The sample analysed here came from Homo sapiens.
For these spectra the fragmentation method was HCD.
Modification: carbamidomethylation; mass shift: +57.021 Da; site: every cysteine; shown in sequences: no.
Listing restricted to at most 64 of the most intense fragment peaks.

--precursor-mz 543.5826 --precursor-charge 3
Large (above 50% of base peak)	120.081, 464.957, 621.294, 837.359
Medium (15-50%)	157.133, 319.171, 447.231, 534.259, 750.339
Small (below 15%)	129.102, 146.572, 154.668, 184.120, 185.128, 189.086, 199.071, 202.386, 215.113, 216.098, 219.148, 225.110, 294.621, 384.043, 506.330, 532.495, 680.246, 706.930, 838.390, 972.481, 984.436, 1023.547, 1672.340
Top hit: [Carbamyl]-LCSQLFSESSQSGR
How sure: confident
Alternatives: nothing close
Monoisotopic mass: 1627.7260 Da
Precursor mass error: -0.0 ppm
Share of listed intensity explained: 60%
Protein match: Probable tRNA methyltransferase 9B (TRMT9B, Q9P272)
What each peak is: 120.081 is immonium F, 129.102 is a1, 215.113 is y2-NH3, 216.098 is int. SQ, 319.171 is y3, 447.231 is y4, 534.259 is y5, 621.294 is y6, 750.339 is y7, 837.359 is y8, 984.436 is y9